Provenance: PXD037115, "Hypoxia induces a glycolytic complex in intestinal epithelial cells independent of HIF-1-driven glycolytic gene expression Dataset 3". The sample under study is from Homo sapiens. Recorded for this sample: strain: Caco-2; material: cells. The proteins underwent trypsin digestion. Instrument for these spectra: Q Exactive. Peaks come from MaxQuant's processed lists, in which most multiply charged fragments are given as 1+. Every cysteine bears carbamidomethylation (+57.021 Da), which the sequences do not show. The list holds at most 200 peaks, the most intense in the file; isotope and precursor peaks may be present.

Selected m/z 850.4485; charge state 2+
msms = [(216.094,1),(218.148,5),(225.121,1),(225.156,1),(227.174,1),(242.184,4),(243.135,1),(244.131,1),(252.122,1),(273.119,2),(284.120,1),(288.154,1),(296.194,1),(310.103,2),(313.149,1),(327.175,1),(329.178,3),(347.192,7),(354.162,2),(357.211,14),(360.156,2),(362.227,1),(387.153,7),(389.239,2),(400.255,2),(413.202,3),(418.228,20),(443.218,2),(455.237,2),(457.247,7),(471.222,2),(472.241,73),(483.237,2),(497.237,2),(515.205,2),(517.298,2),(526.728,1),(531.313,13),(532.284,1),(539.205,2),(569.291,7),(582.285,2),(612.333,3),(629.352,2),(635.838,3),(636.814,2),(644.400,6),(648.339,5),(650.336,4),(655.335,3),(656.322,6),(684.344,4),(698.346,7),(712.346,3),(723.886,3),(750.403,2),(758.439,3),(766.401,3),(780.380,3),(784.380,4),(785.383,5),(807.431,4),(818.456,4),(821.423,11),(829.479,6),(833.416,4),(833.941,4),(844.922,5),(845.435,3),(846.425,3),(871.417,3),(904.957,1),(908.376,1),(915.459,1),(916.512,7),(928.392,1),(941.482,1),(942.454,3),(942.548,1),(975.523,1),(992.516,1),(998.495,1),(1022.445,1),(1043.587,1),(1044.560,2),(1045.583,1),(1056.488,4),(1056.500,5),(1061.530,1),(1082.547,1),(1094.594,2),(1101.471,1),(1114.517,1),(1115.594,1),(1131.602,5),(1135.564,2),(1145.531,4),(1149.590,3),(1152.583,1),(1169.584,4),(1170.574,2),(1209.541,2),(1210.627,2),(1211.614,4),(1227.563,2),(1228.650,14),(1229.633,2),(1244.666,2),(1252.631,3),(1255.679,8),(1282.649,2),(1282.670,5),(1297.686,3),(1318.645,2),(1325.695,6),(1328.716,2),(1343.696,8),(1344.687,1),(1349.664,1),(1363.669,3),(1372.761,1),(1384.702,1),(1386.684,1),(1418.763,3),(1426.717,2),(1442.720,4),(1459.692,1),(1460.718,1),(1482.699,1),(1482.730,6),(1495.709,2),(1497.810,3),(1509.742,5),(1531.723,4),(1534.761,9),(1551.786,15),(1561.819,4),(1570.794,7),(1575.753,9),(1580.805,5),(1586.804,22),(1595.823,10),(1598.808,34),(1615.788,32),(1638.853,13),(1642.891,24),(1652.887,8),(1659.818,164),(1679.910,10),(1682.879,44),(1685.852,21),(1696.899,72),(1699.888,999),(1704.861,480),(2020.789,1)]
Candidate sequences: {"LKDDPSQSANLLAEAK": 0.90}
Calculated mass: 1698.8788 Da; Error: +2.1 ppm; Intensity explained: 51%; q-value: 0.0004; Neutral mass: 1698.882 Da
Assigned peaks:
ion	m/z
p	1699.888
b4	472.241
y15	1586.804
y4	418.228
y12	1228.650
b3	357.211
y5	531.313
y9	916.512
y3	347.192
b5	569.291
y6	644.400
b6	656.322
y8	829.479
b14	1482.730
b12	1282.670
y15-NH3^2+	785.383
y11	1131.602
y2	218.148
b10	1056.488
b7	784.380
b11	1169.584
y12-NH3	1211.614
b2	242.184
y3-H2O	329.178
b8	871.417
b9	942.454
y7	758.439
y12-H2O	1210.627
y10	1044.560
b2-NH3	225.156